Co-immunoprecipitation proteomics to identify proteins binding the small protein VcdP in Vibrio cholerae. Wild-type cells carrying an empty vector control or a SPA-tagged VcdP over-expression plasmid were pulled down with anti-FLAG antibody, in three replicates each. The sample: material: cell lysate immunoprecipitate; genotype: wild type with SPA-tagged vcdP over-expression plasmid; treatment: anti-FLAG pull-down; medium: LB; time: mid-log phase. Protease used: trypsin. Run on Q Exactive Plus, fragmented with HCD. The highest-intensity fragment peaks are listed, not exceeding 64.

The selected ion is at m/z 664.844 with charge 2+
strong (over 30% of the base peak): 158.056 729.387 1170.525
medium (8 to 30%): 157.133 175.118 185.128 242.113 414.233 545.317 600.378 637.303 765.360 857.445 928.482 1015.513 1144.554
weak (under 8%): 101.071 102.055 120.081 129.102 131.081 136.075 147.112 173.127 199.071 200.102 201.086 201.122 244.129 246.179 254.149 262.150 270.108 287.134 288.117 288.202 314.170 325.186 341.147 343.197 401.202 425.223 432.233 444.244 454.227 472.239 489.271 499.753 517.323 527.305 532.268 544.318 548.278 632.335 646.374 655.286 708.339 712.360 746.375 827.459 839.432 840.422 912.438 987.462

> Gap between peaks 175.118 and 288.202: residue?
The match is leucine or isoleucine (L/I): gap 113.084, residue mass 113.084.

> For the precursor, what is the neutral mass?
The calculation (m/z − 1.00728) × 2 returns 1327.673 Da.

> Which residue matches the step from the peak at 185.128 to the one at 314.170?
Gap of 129.042 observed, consistent with residue mass 129.043 for glutamate (E).

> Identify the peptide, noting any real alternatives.
1) LAESAQPSQELR (confidence 99%)

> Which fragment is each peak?
101.071 imm Q, 102.055 imm E, 157.133 a2, 175.118 y1, 185.128 b2, 200.102 internal-AQ, 201.086 internal-AE, 270.108 internal-AES-H2O, 287.134 internal-SAQ, 288.117 internal-AES, 288.202 y2, 314.170 b3, 401.202 b4, 444.244 a5, 454.227 b5-H2O, 472.239 b5, 632.335 y5, 712.360 y6-NH3, 729.387 y6, 839.432 y7-H2O, 840.422 y7-NH3, 857.445 y7, 912.438 b9, 928.482 y8, 1015.513 y9, 1144.554 y10

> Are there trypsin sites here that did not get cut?
No site was missed.

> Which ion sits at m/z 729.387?
m/z 729.387 is due to y6, that is, the last 6 residues (PSQELR), charge 1+.

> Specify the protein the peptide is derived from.
Transcriptional regulator, LuxR family (VC_0464, Q9KUQ1), residues 177 to 188.